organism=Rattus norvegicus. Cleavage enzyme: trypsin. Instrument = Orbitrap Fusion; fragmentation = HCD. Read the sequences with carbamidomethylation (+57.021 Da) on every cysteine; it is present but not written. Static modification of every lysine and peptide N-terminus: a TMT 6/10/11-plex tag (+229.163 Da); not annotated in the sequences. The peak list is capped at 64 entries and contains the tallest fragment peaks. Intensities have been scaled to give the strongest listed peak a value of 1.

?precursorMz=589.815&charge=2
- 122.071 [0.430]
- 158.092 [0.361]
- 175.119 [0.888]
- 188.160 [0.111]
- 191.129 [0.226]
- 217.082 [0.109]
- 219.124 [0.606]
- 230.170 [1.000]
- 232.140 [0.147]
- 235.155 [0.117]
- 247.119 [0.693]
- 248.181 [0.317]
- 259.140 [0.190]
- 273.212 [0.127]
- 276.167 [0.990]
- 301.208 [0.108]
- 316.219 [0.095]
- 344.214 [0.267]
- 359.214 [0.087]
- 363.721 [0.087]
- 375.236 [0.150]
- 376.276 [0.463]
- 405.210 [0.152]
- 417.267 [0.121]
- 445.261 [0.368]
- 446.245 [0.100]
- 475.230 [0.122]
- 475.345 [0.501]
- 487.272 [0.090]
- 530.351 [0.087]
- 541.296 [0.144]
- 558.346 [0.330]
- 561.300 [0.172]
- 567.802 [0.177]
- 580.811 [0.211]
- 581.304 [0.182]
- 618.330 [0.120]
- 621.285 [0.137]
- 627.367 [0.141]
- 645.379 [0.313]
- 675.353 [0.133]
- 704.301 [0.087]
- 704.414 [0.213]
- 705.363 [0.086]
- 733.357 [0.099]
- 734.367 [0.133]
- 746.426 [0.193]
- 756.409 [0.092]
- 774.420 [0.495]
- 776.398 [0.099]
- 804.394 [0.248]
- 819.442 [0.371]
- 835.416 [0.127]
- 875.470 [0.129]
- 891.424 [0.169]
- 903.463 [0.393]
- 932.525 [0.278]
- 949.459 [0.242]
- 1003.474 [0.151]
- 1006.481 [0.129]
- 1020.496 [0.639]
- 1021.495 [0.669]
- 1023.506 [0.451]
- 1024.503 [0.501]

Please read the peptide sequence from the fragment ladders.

Charge 2+ and m/z 589.815 put the neutral mass of the precursor at 1177.615 Da.

Here is the y series, read from the C-terminus and starting from water plus a proton (19.018):
y1 175.119: +156.101 = R
y2 276.167: +101.048 = T
y3 405.210: +129.043 = E
y5 621.285: +216.075 = a gap consistent with D + T, or E + S
y6 734.367: +113.082 = L/I
y7 835.416: +101.049 = T
Interval from the last y ion to the full peptide (MH+): 343.21 = N with the terminal +229.16

With a proton (1.007) as the starting point, the b ladder from the N-terminus reads:
b1 344.214: +343.207 = N with the terminal +229.16
b2 445.261: +101.047 = T
b3 558.346: +113.085 = L/I
b4 645.379: +87.033 = S
b5 774.420: +129.041 = E
b6 903.463: +129.043 = E
From the last b ion to the whole peptide (MH+, less water): 257.15 = a gap consistent with R + T

The matching peptide is NTLSEETR; 1177.614 Da is its calculated mass. Note that the steps do not separate L from I.

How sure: very strong
Peak assignments:
mz,ion
158.092,y1-NH3
175.119,y1
230.170,cleaved tag
259.140,y2-NH3
276.167,y2
316.219,a1
344.214,b1
405.210,y3
417.267,a2
445.261,b2
530.351,a3
558.346,b3
580.811,prec-H2O²⁺
581.304,prec-NH3²⁺
621.285,y5
627.367,b4-H2O
645.379,b4
734.367,y6
746.426,a5
756.409,b5-H2O
774.420,b5
835.416,y7
875.470,a6
903.463,b6